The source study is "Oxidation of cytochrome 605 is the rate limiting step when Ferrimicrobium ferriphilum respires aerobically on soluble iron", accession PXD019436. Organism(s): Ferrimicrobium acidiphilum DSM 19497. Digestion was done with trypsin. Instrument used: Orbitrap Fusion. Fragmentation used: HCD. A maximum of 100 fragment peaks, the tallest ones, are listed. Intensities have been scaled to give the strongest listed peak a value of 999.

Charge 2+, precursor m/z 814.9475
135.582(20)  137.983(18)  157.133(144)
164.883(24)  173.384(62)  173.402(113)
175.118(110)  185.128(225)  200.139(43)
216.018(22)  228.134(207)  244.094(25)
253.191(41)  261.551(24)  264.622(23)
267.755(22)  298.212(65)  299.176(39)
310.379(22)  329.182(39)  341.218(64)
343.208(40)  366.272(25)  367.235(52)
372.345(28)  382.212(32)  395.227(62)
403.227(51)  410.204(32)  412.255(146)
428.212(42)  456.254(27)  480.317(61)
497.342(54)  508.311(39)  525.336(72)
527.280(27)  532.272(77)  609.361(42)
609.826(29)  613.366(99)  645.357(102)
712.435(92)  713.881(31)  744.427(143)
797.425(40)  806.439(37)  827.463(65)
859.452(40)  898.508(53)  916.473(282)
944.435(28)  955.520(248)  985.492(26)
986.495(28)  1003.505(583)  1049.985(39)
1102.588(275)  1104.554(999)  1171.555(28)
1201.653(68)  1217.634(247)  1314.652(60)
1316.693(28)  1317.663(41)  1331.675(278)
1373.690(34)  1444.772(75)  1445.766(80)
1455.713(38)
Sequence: ALLNLTSGDVIELDR, almost certain
Calculated monoisotopic mass: 1627.8781 Da | Explained intensity: 69% | Bond coverage: 12 of 14 | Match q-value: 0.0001 | Protein: Flagellar motor switch protein FliN (fliN, A0A0D8FTX9) | Species: Ferrimicrobium acidiphilum | Observed mass: 1627.880 Da | Order taken from the database: A1-L2, L13-D14
Fragment assignments:
175.118 → y1
403.227 → y3
532.272 → y4
645.357 → y5
744.427 → y6
859.452 → y7
916.473 → y8
1003.505 → y9
1104.554 → y10
1217.634 → y11
1331.675 → y12
1444.772 → y13
185.128 → b2
298.212 → b3
412.255 → b4
525.336 → b5
985.492 → y9-H2O
1314.652 → y12-NH3
713.881 → y13-H2O++
395.227 → b4-NH3
508.311 → b5-NH3
609.361 → b6-NH3
157.133 → a2
497.342 → a5
806.439 → precursor-NH3++
200.139 → int. LN-CO
228.134 → int. LN
329.182 → int. NLT
341.218 → int. LLN
986.495 → y9-H2O isotope
1445.766 → y13 isotope
Probable second peptide in the scan: LAAGDVFGADVPVELR/2 at m/z 814.94, with b5 428.212, b6 527.280, y5 613.366, y6 712.435, y7 827.463, y9 955.520, y10 1102.588, y11 1201.653